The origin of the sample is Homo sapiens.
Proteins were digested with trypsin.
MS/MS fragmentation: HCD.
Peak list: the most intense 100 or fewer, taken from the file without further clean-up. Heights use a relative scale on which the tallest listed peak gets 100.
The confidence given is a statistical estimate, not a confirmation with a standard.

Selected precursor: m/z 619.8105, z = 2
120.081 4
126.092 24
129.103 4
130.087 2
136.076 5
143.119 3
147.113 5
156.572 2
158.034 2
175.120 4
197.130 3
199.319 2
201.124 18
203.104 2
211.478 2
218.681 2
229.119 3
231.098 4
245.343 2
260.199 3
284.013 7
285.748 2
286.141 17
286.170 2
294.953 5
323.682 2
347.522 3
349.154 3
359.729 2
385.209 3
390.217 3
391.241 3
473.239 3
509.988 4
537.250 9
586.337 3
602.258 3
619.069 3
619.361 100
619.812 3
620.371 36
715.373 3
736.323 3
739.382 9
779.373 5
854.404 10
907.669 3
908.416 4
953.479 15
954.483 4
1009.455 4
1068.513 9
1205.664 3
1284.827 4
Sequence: (ac)-KDVDNAYMIK (confidence 95%)
Molecular formula: C54H87N13O18S; Monoisotopic mass: 1237.6013 Da; Precursor mass error: +4.2 ppm; Share of listed intensity explained: 25%; Observed mass: 1237.606 Da
Peak labels: 129.103 [y1-H2O+]; 130.087 [y1-NH3+]; 136.076 [imm. Y]; 143.119 [a1+]; 147.113 [y1+]; 260.199 [y2+]; 286.141 [b2+]; 349.154 [int NAY]; 385.209 [b3+]; 391.241 [y3+]; 619.812 [parent++]; 739.382 [y6+]; 854.404 [y7+]; 953.479 [y8+]; 954.483 [y8+ isotope]; 1068.513 [y9+]